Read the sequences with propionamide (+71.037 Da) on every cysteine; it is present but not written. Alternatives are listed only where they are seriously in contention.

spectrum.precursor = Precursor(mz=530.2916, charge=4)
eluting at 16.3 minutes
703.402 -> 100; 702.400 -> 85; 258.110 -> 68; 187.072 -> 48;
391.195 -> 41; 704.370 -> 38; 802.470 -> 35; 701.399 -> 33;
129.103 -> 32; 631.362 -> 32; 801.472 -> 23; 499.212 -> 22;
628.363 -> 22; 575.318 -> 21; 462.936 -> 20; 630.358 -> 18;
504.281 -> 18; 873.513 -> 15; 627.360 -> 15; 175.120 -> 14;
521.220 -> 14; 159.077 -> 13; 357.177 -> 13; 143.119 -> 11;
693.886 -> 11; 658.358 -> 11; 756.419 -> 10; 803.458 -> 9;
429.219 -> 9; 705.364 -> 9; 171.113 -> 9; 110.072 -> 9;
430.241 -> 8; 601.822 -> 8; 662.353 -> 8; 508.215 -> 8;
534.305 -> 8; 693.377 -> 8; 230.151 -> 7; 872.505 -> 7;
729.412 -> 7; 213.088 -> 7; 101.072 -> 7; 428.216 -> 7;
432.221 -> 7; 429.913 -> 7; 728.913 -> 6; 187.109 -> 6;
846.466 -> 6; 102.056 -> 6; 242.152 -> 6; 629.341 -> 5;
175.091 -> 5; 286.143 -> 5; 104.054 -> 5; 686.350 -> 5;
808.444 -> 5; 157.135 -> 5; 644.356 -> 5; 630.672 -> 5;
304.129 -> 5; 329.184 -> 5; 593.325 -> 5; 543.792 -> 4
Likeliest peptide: TKHALEEHKQIVEAISER (0.90)
Mods: none
Theoretical neutral mass: 2117.1229 Da
Precursor mass error: +6.8 ppm
Backbone bonds with an ion: 7 of 17
Precursor neutral mass: 2117.137 Da
Stretches of unproven order: T1-K2, H3-Q10, V12-E13, S16-E17
Peaks accounted for:
  101.072 Imm-Q
  102.056 Imm-E
  110.072 Imm-H
  175.120 y1
  230.151 b2
  391.195 y3
  504.281 y4
  534.305 b5-17
  575.318 y5
  601.822 b10(2+)
  658.358 b11(2+)
  686.350 y6-18
Looks chimeric with: DAAVAVVQER [z=2] - b2 187.072, b3 258.110, b4 357.177, b5 428.216, y3 432.221, y5 630.358, y6 701.399

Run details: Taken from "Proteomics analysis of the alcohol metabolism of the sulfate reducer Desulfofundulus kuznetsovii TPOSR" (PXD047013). Sample from Desulfofundulus sp. TPOSR. The sample: strain: TPOSR (DSM 110707); genome: GCF_011393055.1; material: cells; treatment: lactate (20 mM) as electron donor; time: mid-exponential phase. Proteins were cut into peptides with trypsin. Acquisition details: instrument Orbitrap Exploris 480, fragmentation HCD.